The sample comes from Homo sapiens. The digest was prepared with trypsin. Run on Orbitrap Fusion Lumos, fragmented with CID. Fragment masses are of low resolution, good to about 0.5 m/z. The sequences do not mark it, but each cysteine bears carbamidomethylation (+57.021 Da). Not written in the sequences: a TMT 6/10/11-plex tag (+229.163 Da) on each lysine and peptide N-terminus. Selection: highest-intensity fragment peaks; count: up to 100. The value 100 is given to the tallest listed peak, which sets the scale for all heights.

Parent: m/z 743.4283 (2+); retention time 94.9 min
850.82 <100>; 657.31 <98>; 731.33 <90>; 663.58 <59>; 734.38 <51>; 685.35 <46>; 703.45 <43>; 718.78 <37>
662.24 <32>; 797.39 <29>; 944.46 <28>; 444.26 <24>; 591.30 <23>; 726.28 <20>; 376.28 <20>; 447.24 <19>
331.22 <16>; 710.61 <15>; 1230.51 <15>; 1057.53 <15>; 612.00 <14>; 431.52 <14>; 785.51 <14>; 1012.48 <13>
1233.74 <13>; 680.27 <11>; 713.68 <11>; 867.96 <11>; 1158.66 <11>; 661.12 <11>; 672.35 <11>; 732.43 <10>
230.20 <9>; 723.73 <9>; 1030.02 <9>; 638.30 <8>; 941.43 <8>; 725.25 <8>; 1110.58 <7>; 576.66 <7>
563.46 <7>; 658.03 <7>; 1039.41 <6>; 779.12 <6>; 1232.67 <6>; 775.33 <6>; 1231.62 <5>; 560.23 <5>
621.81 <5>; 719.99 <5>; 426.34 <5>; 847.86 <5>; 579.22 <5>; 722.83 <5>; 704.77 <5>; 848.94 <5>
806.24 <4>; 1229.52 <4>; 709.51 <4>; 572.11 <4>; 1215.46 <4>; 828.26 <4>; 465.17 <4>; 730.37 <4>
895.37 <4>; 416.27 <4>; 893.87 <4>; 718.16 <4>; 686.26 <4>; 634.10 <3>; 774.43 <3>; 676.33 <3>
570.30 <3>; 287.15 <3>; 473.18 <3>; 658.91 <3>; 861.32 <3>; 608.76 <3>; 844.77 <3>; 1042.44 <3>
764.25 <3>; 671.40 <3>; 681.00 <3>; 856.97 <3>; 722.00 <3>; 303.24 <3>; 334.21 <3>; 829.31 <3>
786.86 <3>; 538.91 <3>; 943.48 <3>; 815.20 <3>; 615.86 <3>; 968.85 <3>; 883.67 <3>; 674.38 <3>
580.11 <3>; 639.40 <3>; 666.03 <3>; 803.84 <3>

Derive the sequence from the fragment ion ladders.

Given a precursor m/z of 743.4283 and a charge of 2+, the neutral mass equals 1484.842 Da.

y ions read from the C-terminal end; the starting point is water plus a proton (19.018):
y1 376.28: +357.26 = K(+229.16)
y2 447.24: +70.96 = A
y3 560.23: +112.99 = L/I
y4 657.31: +97.08 = P
y6 895.37: +238.06 = tentatively H + T, order unknown
y7 1042.44: +147.07 = F
The whole peptide (MH+) lies 443.41 above the last y ion, matching tentatively D + V, or L/I + T, after taking off the terminal +229.16, order unknown

b series read N-terminus first; origin at a proton (1.007):
b1 331.22: +330.21 = T with the terminal +229.16
b2 444.26: +113.04 = L/I
b3 591.30: +147.04 = F
b4 662.24: +70.94 = A
b(n) 1039.41: +377.17 = a stretch of undetermined residues
b(n) 1110.58: +71.17 = A
Between the last b ion and the whole peptide (MH+ - H2O): 357.26 = K(+229.16)

Joining the ladders at b 662.24 and y 657.31: 167.31 = a stretch of undetermined residues

What the steps support is TLFA(167.31 Da)PLAK; they leave the rest open. Leu and Ile weigh the same, so both are written L.

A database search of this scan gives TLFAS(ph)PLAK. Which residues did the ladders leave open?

167.31: S(ph), 166.998 by calculation
Whole peptide: calculated 1484.841 Da, measured 1484.842.

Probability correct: 99%
Annotated peaks: y1 (376.28); y2 (447.24); y3 (560.23); y4 (657.31); y6 (895.37); y7 (1042.44); b1 (331.22); b2 (444.26); b3 (591.30); b4 (662.24); b7 (1039.41); b8 (1110.58); y5-98 (726.28); y6-98 (797.39); y7-98 (944.46); y8-98 (1057.53); b2-18 (426.34); b5-98 (731.33); b7-98 (941.43); b8-98 (1012.48); a1 (303.24); a2 (416.27); a3 (563.46); precursor-18^2 (734.38); b5-98+i (732.43)